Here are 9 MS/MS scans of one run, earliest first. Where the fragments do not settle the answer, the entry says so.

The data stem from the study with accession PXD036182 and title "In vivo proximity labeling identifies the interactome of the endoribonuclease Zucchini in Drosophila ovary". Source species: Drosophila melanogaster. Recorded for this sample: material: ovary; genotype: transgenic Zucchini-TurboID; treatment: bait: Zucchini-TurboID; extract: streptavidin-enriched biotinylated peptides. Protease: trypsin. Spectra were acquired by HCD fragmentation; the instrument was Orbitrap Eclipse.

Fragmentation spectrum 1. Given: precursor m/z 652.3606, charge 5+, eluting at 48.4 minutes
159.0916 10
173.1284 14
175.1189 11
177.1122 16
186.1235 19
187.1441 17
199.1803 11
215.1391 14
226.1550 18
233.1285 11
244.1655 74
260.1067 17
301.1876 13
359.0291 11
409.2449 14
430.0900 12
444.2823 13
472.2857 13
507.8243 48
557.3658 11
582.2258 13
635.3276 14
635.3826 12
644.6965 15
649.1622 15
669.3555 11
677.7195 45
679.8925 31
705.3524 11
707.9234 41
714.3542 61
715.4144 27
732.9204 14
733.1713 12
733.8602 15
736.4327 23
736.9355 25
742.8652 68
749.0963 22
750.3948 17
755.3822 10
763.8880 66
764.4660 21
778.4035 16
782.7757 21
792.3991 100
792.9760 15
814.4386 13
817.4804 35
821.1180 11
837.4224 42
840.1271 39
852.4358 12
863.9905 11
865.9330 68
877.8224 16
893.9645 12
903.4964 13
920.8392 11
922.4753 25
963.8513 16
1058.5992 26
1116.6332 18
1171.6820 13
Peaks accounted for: 244.1655: y2, 444.2823: y4, 557.3658: y5, 817.4804: y7, 409.2449: y7++, 1116.6332: y10, 707.9234: y13++, 472.2857: y13+++, 764.4660: y14++, 582.2258: b5, 742.8652: b13++, 792.3991: b14++, 865.9330: b15++, 922.4753: b16++, 814.4386: b22+++, 226.1550: y2-H2O, 1171.6820: y21-NH3++, 733.8602: b13-H2O++
Candidate: (cam)-DSQGHVFATRLTNVFIIGKGNKPYISLPK
Estimated confidence: 15%
Could also be: DSQGH(cam)VFATRLTNVFIIGKGNKPYISLPK, probability 15%

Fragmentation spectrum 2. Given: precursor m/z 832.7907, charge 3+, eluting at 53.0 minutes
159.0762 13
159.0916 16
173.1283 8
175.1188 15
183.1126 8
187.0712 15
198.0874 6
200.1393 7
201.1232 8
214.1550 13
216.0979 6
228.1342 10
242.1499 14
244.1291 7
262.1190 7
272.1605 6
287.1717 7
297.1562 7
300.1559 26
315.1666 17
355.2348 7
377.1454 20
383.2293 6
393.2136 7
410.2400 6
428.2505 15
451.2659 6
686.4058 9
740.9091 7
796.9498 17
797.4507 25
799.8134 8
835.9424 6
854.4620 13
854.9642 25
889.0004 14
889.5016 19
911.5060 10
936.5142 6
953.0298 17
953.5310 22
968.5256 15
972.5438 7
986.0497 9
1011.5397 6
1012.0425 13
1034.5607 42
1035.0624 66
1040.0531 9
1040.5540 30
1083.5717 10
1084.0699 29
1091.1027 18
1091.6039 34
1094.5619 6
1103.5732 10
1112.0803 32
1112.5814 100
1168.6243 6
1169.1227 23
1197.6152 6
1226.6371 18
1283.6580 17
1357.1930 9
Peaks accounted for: 175.1188: y1, 686.4058: y12++, 889.0004: y15++, 953.0298: y16++, 1034.5607: y17++, 1091.1027: y18++, 187.0712: b2, 315.1666: b3, 428.2505: b4, 297.1562: b3-H2O, 410.2400: b4-H2O, 159.0762: a2, 287.1717: a3, 889.5016: y15++ M+1, 953.5310: y16++ M+1, 1035.0624: y17++ M+1, 1091.6039: y18++ M+1
Candidate: DAKIYQIYEGTSQIQRLIISR via the M+1 peak
Estimated confidence: 90%
Could also be: nothing close

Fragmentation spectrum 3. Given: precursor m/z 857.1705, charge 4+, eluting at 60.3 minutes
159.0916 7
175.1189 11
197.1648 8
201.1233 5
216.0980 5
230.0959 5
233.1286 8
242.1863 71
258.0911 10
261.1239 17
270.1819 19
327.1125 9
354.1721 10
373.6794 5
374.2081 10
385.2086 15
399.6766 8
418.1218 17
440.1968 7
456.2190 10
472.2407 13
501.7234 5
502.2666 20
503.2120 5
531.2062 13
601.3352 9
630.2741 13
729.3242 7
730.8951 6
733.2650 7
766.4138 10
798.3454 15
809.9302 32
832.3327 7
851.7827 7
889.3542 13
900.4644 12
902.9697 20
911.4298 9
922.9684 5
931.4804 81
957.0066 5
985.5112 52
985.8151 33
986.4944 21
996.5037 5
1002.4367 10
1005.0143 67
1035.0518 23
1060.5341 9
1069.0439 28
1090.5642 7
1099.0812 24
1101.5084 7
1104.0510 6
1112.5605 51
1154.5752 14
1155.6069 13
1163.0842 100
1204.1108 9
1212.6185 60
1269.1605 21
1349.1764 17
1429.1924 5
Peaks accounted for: 175.1189: y1, 730.8951: y12++, 766.4138: y13++, 809.9302: y14++, 902.9697: y15++, 931.4804: y16++, 1005.0143: y17++, 1069.0439: y18++, 1112.5605: y19++, 1163.0842: y20++, 1212.6185: y21++, 1269.1605: y22++, 1349.1764: y23++, 1429.1924: y24++, 270.1819: b2, 385.2086: b3, 472.2407: b4, 729.3242: b6, 889.3542: b7, 1002.4367: b8, 1101.5084: b9, 922.9684: y16-NH3++, 996.5037: y17-NH3++, 1060.5341: y18-NH3++, 1104.0510: y19-NH3++, 1154.5752: y20-NH3++, 1204.1108: y21-NH3++, 242.1863: a2, 201.1233: internal-VT, 216.0980: internal-SQ, 230.0959: internal-PC(cam)-CO, 258.0911: internal-PC(cam), 418.1218: internal-PC(cam)C(cam), 531.2062: internal-PC(cam)C(cam)I, 630.2741: internal-PC(cam)C(cam)IV, 159.0916: imm W
Candidate: (cam)-LVDSPC(cam)C(cam)IVTSQFGWSANMERIMKAQALR
Estimated confidence: 70%
Could also be: nothing close

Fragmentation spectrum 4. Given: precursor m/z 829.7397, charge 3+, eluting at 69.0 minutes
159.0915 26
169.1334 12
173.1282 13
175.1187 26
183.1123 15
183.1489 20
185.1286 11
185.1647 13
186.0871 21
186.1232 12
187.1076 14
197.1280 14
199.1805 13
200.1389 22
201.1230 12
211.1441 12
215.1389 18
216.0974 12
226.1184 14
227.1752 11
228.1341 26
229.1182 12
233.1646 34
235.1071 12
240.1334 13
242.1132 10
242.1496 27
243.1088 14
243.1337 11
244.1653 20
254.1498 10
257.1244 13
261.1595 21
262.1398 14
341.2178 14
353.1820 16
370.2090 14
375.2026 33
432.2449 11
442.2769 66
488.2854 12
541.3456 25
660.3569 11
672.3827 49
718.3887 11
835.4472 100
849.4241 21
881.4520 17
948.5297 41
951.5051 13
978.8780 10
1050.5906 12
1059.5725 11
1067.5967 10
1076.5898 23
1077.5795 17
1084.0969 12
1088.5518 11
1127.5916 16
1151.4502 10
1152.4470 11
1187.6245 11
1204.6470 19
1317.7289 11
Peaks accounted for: 175.1187: y1, 442.2769: y4, 541.3456: y5, 672.3827: y6, 835.4472: y7, 948.5297: y8, 1076.5898: y9, 1204.6470: y10, 1317.7289: y11, 186.0871: b2, 243.1088: b3, 1059.5725: y9-NH3, 1187.6245: y10-NH3, 1151.4502: b11-H2O, 1152.4470: b11-NH3, 341.2178: internal-VLQ, 370.2090: internal-LQQ
Candidate: NAGATC(cam)YMNSVLQQLYMVPAVR via the M+1 peak
Estimated confidence: 99%
Could also be: nothing close

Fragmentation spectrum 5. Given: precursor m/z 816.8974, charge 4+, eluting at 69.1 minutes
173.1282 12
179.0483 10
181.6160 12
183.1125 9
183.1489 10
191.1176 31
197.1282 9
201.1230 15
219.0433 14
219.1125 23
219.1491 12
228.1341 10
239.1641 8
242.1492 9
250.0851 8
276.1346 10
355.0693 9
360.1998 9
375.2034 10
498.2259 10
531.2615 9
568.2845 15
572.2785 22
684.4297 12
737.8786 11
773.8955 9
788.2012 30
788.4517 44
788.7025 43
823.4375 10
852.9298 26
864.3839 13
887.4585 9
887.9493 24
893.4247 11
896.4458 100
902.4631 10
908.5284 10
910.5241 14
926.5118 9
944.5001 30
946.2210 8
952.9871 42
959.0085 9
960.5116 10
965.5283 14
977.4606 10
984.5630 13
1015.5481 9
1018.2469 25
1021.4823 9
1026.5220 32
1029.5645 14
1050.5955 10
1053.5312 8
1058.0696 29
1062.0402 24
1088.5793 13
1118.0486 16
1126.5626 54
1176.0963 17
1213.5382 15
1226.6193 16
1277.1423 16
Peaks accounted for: 568.2845: y5, 893.4247: y8, 1021.4823: y10, 773.8955: y15++, 852.9298: y17++, 896.4458: y18++, 952.9871: y19++, 1026.5220: y20++, 1062.0402: y21++, 1126.5626: y22++, 1176.0963: y23++, 1226.6193: y24++, 1277.1423: y25++, 219.1125: b2, 276.1346: b3, 1213.5382: b12, 1053.5312: y21-NH3++, 1118.0486: y22-NH3++, 191.1176: a2, 173.1282: internal-TV-CO, 183.1125: internal-TV-H2O, 201.1230: internal-TV, 242.1492: internal-IQ
Candidate: FAGGDYTTTVEAFISASGRAIQGATSHHLGQN
Estimated confidence: 90%
Could also be: nothing close

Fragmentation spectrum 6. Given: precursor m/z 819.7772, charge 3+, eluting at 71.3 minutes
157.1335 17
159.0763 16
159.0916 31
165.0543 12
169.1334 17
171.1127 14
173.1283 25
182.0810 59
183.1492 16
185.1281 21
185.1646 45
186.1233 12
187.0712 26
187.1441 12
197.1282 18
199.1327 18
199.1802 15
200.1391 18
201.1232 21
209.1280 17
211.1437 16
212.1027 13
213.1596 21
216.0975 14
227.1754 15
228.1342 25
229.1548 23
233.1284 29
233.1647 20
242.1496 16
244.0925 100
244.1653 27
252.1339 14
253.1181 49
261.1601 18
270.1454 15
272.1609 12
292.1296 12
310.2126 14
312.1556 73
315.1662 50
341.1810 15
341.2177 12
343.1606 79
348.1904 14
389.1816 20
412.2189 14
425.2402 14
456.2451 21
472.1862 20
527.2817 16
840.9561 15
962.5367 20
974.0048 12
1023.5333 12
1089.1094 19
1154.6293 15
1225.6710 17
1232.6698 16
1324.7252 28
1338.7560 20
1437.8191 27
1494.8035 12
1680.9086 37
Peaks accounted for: 182.0810: y1, 253.1181: y2, 187.0712: b2, 244.0925: b3, 343.1606: b4, 456.2451: b5, 527.2817: b6, 1437.8191: b14, 1680.9086: b16, 840.9561: b16++, 348.1904: y3-H2O, 159.0763: a2, 216.0975: a3, 315.1662: a4, 228.1342: internal-AGV, 242.1496: internal-IAG, 252.1339: internal-PTA-H2O, 270.1454: internal-PTA, 341.1810: internal-PTAA, 341.2177: internal-LQV, 412.2189: internal-PTAAA
Candidate: DAGVIAGLQVMRIINEPTAAAIAY
Estimated confidence: 90%
Could also be: nothing close

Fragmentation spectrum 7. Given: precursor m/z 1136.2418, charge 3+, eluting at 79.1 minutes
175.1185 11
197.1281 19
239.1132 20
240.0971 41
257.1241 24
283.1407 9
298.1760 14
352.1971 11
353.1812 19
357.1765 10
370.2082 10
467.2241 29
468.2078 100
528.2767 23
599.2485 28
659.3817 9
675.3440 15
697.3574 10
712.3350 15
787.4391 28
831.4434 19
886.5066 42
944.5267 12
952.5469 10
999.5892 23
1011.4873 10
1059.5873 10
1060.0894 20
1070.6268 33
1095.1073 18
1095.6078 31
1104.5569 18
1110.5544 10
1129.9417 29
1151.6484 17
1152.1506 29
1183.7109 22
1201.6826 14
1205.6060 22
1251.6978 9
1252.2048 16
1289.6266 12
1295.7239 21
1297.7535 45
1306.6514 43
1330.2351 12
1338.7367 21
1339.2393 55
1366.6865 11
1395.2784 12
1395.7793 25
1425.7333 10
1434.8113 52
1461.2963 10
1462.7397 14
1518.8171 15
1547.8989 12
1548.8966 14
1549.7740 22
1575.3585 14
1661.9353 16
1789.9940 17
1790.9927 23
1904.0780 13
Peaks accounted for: 528.2767: y5, 675.3440: y6, 831.4434: y7, 944.5267: y8, 1104.5569: y9, 1205.6060: y10, 1306.6514: y11, 1462.7397: y13, 1549.7740: y14, 1425.7333: b13, 1366.6865: b25++, 357.1765: y3-NH3, 1289.6266: y11-NH3, 197.1281: b2-H2O, 298.1760: b3-H2O
Candidate: LTTPTYGDLNHLVSLTMSGVTTC(cam)LRFPGQLN
Estimated confidence: 90%
Could also be: nothing close

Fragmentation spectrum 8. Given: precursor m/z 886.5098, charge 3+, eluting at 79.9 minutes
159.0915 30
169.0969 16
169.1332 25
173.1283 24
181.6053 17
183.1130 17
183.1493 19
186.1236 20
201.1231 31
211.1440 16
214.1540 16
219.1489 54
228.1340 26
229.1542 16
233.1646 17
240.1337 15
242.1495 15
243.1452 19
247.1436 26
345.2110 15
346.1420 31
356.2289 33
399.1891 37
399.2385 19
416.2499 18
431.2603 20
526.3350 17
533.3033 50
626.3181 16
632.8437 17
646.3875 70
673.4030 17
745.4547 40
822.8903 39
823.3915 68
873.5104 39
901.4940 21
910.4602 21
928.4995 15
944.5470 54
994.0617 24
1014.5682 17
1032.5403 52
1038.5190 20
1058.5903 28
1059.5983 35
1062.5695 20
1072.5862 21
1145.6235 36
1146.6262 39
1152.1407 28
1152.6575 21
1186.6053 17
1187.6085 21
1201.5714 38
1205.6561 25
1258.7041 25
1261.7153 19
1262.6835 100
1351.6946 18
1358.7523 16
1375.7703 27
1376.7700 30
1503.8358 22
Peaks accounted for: 431.2603: y4, 901.4940: y8, 1032.5403: y9, 1145.6235: y10, 1258.7041: y11, 243.1452: b3, 356.2289: b4, 526.3350: b6, 673.4030: b7, 1014.5682: b12, 201.1231: y2-NH3, 1146.6262: y10 M+1
Candidate: GGKIGLFGGAGVGKTVLIMELIN(deam)NVAK
Estimated confidence: 80%
Could also be: nothing close

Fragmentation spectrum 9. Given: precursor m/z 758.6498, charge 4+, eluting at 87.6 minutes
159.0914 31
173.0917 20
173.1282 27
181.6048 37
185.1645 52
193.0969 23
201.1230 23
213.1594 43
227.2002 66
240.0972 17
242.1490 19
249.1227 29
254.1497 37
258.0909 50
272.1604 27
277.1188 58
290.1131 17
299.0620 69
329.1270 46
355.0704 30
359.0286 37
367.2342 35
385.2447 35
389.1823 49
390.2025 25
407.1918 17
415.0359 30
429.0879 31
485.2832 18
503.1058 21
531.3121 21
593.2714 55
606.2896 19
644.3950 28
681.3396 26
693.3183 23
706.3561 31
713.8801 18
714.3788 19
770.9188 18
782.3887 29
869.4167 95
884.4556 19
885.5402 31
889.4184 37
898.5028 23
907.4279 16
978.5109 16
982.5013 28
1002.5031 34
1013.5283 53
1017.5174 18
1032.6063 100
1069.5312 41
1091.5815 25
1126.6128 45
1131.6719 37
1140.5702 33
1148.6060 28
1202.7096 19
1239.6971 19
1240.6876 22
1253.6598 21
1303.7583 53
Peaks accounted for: 884.4556: y7, 713.8801: y12++, 1013.5283: y17++, 272.1604: b3, 485.2832: y4-H2O, 254.1497: b3-H2O, 714.3788: y12++ M+1
Candidate: ASLYNAVTLAETQQLANLMLAFYKNNK via the M+2 peak
Estimated confidence: 55%
Could also be: nothing close